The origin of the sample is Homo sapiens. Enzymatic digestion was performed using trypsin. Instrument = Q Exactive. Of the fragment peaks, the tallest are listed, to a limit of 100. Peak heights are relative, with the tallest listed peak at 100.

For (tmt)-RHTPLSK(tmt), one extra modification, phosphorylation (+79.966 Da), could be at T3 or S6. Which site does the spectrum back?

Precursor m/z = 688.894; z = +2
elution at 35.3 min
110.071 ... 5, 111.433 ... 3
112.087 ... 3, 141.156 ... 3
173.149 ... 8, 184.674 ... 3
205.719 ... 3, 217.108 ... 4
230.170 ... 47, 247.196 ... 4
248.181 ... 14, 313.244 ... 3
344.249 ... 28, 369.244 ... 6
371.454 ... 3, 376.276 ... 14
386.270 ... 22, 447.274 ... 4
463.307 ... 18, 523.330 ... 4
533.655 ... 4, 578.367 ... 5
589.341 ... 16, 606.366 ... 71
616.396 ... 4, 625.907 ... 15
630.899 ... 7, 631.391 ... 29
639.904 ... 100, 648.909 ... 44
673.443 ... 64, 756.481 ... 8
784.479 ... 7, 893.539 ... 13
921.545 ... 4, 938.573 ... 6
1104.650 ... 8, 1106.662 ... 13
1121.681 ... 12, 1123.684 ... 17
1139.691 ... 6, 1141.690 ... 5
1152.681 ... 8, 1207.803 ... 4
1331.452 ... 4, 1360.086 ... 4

The modification sits at T3, so the peptide is (tmt)-RHT(ph)PLSK(tmt). The observation of y2 at 463.307 and y4 at 673.443 is consistent with T3 and inconsistent with S6.

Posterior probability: 99%
Fragment assignments: parent-H3PO4++ 639.904, b3-H3PO4 606.366, y4 673.443, tag ion 230.170, b1 386.270, y2 463.307, y1 376.276, y6-H3PO4 893.539, y5-H3PO4 756.481, imm. H 110.071, y6-H3PO4++ 447.274, b2 523.330, imm. R-NH3 112.087